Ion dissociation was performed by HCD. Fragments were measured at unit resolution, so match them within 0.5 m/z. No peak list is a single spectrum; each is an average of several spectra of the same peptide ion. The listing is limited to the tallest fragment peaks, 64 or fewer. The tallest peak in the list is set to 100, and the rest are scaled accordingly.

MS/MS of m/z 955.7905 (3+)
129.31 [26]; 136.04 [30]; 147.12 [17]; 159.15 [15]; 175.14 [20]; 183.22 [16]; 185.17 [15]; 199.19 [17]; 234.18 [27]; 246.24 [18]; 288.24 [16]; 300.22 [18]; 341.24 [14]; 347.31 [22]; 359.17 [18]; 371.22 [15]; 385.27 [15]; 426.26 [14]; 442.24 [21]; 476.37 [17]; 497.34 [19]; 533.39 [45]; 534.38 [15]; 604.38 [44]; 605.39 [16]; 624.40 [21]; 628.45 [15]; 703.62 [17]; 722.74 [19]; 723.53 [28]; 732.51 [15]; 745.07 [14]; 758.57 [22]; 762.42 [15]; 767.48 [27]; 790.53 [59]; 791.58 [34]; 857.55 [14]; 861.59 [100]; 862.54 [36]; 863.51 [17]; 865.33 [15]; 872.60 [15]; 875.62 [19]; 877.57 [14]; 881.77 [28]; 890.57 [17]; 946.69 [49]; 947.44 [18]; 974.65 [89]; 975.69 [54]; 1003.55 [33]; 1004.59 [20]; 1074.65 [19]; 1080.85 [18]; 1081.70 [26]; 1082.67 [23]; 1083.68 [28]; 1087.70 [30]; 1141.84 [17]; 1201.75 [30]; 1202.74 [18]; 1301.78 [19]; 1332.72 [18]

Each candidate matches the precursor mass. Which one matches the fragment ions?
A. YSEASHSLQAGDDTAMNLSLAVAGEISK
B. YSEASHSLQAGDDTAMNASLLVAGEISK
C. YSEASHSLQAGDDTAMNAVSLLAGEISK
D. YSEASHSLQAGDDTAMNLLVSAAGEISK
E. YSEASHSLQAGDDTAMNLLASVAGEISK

E
Totals of matched b and y ions: 18 for A, 16 for B, 16 for C, 17 for D and 20 for E.

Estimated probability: 99%
Ions assigned: {"y1": 147.12, "y2": 234.18, "y3": 347.31, "y4": 476.37, "y5": 533.39, "y6": 604.38, "y7": 703.62, "y8": 790.53, "y9": 861.59, "y10": 974.65, "y11": 1087.70, "y12": 1201.75, "y13": 1332.72, "b7": 762.42, "b8": 875.62, "b9": 1003.55, "b10": 1074.65, "b15^2+": 767.48, "b18^2+": 946.69, "b8-H2O": 857.55, "b15-H2O^2+": 758.57, "Y immonium": 136.04, "y5 13C": 534.38, "y6 13C": 605.39, "y8 13C": 791.58, "y9 13C": 862.54, "y10 13C": 975.69, "b9 13C": 1004.59, "y12 13C": 1202.74}